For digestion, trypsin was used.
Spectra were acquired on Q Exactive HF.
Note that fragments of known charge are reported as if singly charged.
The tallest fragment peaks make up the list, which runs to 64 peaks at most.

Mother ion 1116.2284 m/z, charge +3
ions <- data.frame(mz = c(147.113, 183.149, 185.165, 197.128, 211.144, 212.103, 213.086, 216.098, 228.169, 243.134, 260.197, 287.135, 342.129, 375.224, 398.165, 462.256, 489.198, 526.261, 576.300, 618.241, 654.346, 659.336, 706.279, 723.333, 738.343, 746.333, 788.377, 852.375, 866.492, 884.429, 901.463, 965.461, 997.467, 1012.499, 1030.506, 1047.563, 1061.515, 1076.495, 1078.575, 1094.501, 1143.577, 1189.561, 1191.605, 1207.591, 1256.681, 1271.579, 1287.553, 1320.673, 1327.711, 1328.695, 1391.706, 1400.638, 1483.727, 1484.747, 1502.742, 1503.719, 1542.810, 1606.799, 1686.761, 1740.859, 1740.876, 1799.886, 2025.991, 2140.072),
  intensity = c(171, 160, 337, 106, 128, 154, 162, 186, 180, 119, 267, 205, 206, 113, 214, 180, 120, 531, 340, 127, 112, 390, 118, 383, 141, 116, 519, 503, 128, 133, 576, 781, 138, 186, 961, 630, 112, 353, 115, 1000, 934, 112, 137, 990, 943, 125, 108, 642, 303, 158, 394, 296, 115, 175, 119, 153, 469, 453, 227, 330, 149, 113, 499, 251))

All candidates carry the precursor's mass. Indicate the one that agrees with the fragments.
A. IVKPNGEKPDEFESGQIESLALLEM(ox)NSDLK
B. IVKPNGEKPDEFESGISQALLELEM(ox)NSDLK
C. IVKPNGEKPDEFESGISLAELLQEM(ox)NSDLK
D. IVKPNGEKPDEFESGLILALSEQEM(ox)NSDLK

B
Matched b and y fragment ions: 13 for A, 19 for B, 13 for C and 13 for D.

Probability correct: 99%
Ions assigned: 147.113 y1 +K, 260.197 y2 +L, 375.224 y3 +D, 462.256 y4 +S, 576.300 y5 +N, 723.333 y6 +M(ox), 852.375 y7 +E, 965.461 y8 +L, 1094.501 y9 +E, 1207.591 y10 +L, 1320.673 y11 +L, 1391.706 y12 +A, 1606.799 y14 +SQ, 1503.719 y27²⁺, 1078.575 b10, 1483.727 b13 +EFE, 1740.876 b16 +SGI, 2140.072 b20, 1191.605 b22²⁺ +LE, 659.336 y6-CH4SO, 788.377 y7-CH4SO, 901.463 y8-CH4SO, 1030.506 y9-CH4SO, 1076.495 y9-H2O, 1189.561 y10-H2O, 1256.681 y11-CH4SO, 1327.711 y12-CH4SO, 1502.742 y13-NH3, 1542.810 y14-CH4SO, 1061.515 y19-H2O²⁺, 211.144 b4-NH3²⁺, 185.165 a2, 212.103 int. PN, 213.086 int. PD, 216.098 int. SQ, 228.169 int. VK, 243.134 int. LE, 287.135 int. SQA, 342.129 int. PDE, 398.165 int. PNGE, 489.198 int. PDEF, 526.261 int. PNGEK, 618.241 int. PDEFE